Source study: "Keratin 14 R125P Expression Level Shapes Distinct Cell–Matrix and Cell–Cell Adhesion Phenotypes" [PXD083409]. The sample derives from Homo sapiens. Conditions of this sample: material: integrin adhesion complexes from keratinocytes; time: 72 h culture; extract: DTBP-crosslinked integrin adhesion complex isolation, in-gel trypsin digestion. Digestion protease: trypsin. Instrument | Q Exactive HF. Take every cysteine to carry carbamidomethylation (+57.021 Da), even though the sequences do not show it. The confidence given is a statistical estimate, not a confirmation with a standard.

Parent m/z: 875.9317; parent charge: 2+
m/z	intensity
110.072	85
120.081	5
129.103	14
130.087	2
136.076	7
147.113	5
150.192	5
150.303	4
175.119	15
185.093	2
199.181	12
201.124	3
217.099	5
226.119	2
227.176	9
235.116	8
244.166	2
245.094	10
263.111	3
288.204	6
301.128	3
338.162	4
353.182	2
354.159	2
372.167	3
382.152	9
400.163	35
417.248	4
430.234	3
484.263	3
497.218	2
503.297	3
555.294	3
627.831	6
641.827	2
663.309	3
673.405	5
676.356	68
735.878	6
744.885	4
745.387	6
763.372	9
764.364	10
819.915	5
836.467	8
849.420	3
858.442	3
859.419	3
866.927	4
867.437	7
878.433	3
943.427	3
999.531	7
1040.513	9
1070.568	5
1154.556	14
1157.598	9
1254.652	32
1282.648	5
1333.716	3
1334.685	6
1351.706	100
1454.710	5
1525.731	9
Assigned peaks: 110.07 immonium H, 136.08 immonium Y, 175.12 y1+, 185.09 internal PS, 245.09 b2-H2O+, 288.20 y2+, 353.18 internal PPSA, 372.17 a3+, 382.15 b3-H2O+, 400.16 b3+, 497.22 b4+, 503.30 y4+, 627.83 y11++, 673.41 y6+, 676.36 y12++, 735.88 y13-H2O++, 744.89 y13++, 745.39 y13++ 13C, 836.47 y7+, 866.93 precursor-H2O++, 999.53 y8+, 1070.57 y9+, 1157.60 y10+, 1254.65 y11+, 1334.69 y12-NH3+, 1351.71 y12+
Peptide call: (ac)-GYHPPSAYYAVSQLR
Posterior probability: 85%
Runners-up: other 15%
Formula: C81H115N21O23
Calculated monoisotopic mass: 1749.8475 Da
Mass error: +0.8 ppm
Cleavages seen: 11 of 14
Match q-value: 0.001
Protein match: Laminin subunit beta-3 (LAMB3, Q13751)
Position in protein: 231-245
Organism: Homo sapiens